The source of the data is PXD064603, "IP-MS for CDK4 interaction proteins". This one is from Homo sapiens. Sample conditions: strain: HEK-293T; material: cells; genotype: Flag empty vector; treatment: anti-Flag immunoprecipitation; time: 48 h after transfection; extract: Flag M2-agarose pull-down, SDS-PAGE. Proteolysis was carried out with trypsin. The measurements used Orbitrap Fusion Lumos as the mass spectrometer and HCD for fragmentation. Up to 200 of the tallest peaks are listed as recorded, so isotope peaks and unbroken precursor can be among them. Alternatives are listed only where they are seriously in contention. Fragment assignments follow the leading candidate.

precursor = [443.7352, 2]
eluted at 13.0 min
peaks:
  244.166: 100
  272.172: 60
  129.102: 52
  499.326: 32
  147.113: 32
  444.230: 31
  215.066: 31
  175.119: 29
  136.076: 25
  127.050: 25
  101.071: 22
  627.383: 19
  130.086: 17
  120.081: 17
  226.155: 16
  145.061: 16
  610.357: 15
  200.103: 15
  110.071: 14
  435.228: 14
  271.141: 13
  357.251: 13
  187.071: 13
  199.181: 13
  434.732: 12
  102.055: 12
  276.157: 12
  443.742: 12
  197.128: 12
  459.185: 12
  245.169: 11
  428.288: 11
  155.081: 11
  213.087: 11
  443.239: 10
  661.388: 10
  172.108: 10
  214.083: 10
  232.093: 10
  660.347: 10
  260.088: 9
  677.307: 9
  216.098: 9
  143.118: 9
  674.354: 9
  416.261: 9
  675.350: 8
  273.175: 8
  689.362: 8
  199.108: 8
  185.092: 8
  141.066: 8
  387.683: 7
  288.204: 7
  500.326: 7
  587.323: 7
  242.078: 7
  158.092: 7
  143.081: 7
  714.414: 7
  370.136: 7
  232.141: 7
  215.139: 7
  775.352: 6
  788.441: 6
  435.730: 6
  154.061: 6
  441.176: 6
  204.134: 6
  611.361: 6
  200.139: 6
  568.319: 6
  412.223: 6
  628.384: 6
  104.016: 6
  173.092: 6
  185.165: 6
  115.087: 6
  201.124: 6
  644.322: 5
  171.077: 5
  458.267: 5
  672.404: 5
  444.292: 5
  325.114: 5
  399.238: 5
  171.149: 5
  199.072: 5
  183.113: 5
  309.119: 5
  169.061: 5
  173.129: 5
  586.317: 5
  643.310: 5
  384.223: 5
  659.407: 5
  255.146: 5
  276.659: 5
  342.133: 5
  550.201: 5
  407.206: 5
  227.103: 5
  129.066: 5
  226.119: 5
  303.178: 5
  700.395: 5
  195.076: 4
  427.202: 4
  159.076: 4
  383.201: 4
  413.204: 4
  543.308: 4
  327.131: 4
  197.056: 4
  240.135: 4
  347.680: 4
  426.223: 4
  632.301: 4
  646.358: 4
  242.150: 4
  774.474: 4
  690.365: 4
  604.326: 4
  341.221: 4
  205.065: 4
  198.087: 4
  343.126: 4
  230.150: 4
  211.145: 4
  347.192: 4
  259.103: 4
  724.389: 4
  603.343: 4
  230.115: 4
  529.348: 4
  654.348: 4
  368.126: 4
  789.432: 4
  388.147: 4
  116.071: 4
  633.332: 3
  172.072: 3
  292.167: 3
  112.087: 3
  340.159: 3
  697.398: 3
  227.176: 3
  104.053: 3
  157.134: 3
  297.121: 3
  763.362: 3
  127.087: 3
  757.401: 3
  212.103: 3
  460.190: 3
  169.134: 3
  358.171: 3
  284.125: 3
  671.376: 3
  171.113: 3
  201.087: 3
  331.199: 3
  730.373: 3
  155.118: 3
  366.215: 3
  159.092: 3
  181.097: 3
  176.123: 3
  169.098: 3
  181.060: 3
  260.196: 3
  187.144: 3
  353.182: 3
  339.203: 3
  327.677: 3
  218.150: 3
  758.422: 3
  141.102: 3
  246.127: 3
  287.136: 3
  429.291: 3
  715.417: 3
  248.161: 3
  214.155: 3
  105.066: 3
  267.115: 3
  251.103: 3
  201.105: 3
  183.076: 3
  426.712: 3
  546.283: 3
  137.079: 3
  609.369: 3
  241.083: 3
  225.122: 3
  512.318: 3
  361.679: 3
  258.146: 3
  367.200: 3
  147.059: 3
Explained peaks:
  147.113 y1
  244.166 y2
  357.251 y3
  428.288 y4
  499.326 y5
  627.383 y6
  714.414 y7
  260.088 b2
  388.147 b3
  459.185 b4
  643.310 b6
  129.102 y1-H2O
  130.086 y1-NH3
  226.155 y2-H2O
  610.357 y6-NH3
  242.078 b2-H2O
  370.136 b3-H2O
  441.176 b4-H2O
  145.061 a1
  232.093 a2
  434.732 prec-H2O++
  271.141 internal-QAA
  287.136 internal-SQA
  358.171 internal-SQAA
  384.223 internal-QAAL
  101.071 imm. Q
  245.169 y2 13C
  429.291 y4 13C
  460.190 b4 13C
  500.326 y5 13C
  611.361 y6-NH3 13C
  628.384 y6 13C
  715.417 y7 13C
Candidate: (+57.02)-DSQAALPK
Probability correct: 65%
Competing matches: D(+57.02)SQAALPK (20%)
Positional isomers that this scan does not fully resolve.
Source protein: Drebrin (DBN1, Q16643); Protein positions: 72-79; Taxon: Homo sapiens; Observed mass: 885.456 Da